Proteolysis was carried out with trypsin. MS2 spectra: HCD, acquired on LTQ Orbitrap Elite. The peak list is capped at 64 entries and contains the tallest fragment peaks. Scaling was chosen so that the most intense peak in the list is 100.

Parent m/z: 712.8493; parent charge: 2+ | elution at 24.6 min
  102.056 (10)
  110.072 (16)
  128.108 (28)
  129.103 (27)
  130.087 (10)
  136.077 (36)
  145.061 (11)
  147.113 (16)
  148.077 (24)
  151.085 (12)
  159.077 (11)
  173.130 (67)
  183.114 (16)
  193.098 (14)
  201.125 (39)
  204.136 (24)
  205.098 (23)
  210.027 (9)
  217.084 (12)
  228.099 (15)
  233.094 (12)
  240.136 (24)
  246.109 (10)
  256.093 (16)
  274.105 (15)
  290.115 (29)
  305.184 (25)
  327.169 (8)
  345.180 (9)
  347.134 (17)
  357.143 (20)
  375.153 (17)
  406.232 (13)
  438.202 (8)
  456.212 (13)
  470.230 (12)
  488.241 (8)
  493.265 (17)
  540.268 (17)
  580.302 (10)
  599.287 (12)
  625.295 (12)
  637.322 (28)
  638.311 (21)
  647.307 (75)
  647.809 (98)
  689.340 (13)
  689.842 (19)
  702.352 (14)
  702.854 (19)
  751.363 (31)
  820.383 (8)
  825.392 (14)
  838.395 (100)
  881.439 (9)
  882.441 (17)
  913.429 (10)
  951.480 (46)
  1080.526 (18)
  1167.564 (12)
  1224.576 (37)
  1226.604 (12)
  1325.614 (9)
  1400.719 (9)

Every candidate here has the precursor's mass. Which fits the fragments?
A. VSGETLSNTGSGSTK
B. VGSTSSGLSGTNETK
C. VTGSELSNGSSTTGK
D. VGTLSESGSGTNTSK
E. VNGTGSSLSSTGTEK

C, VTGSELSNGSSTTGK. Number of matched b and y ions: 6 for A, 5 for B, 15 for C, 5 for D and 2 for E.

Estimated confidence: very strong, 99%
Annotated peaks: {"y1": 147.113, "y2": 204.136, "y3": 305.184, "y4": 406.232, "y5": 493.265, "y6": 580.302, "y7": 637.322, "y8": 751.363, "y9": 838.395, "y10": 951.480, "y11": 1080.526, "y12": 1167.564, "y13": 1224.576, "b2": 201.125, "b4": 345.180, "y1-18": 129.103, "y1-17": 130.087, "y9-18": 820.383, "b2-18": 183.114, "b3-18": 240.136, "b4-18": 327.169, "b5-18": 456.212, "a2": 173.130, "GS internal": 145.061, "TG internal": 159.077, "SE internal": 217.084, "TGS-18 internal": 228.099, "TGS internal": 246.109, "GSE-18 internal": 256.093, "GSE internal": 274.105, "TGSE internal": 375.153, "Imm-E": 102.056}